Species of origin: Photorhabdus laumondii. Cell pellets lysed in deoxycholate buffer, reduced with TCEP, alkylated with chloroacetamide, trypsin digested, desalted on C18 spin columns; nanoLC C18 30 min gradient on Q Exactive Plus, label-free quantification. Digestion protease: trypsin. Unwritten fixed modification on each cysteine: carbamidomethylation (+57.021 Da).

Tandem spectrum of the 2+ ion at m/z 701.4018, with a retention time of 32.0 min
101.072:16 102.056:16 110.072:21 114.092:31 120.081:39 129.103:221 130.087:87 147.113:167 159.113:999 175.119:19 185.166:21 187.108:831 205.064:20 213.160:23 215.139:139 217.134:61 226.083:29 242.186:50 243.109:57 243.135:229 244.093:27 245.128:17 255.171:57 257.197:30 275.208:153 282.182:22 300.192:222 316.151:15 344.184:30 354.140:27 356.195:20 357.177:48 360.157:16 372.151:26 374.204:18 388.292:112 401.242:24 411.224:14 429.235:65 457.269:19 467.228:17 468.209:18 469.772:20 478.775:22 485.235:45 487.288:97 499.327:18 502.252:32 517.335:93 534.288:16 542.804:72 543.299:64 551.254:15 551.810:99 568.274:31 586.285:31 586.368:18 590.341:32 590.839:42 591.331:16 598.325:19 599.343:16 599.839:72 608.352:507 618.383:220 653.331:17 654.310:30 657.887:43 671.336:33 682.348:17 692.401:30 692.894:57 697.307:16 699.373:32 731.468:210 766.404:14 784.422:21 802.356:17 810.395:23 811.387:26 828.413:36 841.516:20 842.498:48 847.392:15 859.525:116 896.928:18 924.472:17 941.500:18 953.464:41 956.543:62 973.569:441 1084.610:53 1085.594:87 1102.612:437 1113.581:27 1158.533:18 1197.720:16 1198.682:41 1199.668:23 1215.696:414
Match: SVLENQLTELKK
Certainty: 0.99
Elemental formula: C61H108N16O21; Precursor error: +1.1 ppm; Share of listed intensity explained: 88%; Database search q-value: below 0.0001; Protein: tRNA-modifying protein YgfZ (plu3556, Q7N1C0); Position in protein: 90-101; Measured neutral mass: 1400.789 Da; Residues the ladder does not order: none
Fragment ions:
101.07 immonium Q
102.06 immonium E
129.10 y1-H2O
130.09 y1-NH3
147.11 y1
159.11 a2
185.17 VL-CO internal
187.11 b2
213.16 VL internal
215.14 LT internal
226.08 EN-H2O internal
242.19 LK internal
243.11 NQ internal
243.14 LE internal
244.09 EN internal
257.20 y2-H2O
275.21 y2
282.18 b3-H2O
300.19 b3
344.18 LTE internal
354.14 ENQ-H2O internal
356.20 NQL internal
357.18 LEN internal
372.15 ENQ internal
388.29 y3
401.24 a4
411.22 b4-H2O
429.24 b4
457.27 LTEL internal
478.78 y8-NH3 2+
485.24 LENQ internal
487.29 y8 2+
499.33 y4-H2O
517.34 y4
542.80 y9-H2O 2+
543.30 y9-H2O 2+ iso1
551.81 y9 2+
599.34 y10-H2O 2+
599.84 y10-NH3 2+
608.35 y10 2+
618.38 y5
653.33 b6-H2O
654.31 b6-NH3
657.89 y11 2+
671.34 b6
692.40 parent-H2O 2+
692.89 parent-NH3 2+
731.47 y6
766.40 b7-H2O
784.42 b7
841.52 y7-H2O
842.50 y7-NH3
859.53 y7
956.54 y8-NH3
973.57 y8
1084.61 y9-H2O
1085.59 y9-NH3
1102.61 y9
1215.70 y10